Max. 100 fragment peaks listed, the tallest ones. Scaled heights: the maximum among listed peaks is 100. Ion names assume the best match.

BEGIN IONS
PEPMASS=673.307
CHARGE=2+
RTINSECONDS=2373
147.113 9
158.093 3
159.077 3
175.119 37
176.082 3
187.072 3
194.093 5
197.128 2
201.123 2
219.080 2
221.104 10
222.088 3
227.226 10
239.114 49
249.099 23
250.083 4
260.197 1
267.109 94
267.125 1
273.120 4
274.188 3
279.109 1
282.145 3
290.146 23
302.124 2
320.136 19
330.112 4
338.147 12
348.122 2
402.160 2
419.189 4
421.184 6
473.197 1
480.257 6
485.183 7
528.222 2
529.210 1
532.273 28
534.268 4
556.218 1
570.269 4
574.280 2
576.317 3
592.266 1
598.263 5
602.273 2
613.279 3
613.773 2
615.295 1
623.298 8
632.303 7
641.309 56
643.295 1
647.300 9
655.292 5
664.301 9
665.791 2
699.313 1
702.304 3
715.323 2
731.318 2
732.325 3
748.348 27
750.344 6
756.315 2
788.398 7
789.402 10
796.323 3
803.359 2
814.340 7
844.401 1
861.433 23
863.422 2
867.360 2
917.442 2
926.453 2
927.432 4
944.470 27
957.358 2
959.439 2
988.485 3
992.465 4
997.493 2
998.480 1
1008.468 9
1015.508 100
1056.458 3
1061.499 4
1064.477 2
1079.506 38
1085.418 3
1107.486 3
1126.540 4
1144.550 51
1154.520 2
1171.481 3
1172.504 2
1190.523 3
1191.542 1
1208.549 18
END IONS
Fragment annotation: y1 (175.119), y2 (290.146), y3 (419.189), y4 (532.273), y5 (647.300), y6 (748.348), y7 (861.433), y8 (1008.468), y9 (1079.506), y10 (1208.549), b2 (267.109), b3 (338.147), b4 (485.183), b5 (598.263), b6 (699.313), b7 (814.340), b8 (927.432), y1-NH3 (158.093), y2-NH3 (273.120), y3-NH3 (402.160), y6-NH3 (731.318), y7-NH3 (844.401), y8-CH4SO (944.470), y9-CH4SO (1015.508), y9-H2O (1061.499), y10-CH4SO (1144.550), b2-H2O (249.099), b3-H2O (320.136), b4-CH4SO (421.184), b5-CH4SO (534.268), b7-CH4SO (750.344), b7-H2O (796.323), b8-CH4SO (863.422), b9-CH4SO (992.465), a2 (239.114), a5 (570.269), precursor-CH4SO²⁺ (641.309), precursor-H2O²⁺ (664.301), internal AM[Oxidation] (219.080), internal EAM[Oxidation]-H2O (330.112), internal EAM[Oxidation] (348.122)
Peptide matches:
1. HEAM[Oxidation]ITDLEDR: 99%
Theoretical neutral mass: 1344.5980 Da; Share of listed intensity explained: 80%; Bonds covered: 10 of 10; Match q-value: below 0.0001; Precursor neutral mass: 1344.599 Da; Order taken from the database: none

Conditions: The analysed material came from Danio rerio. Enzyme: trypsin. The technique used to fragment the peptides was HCD.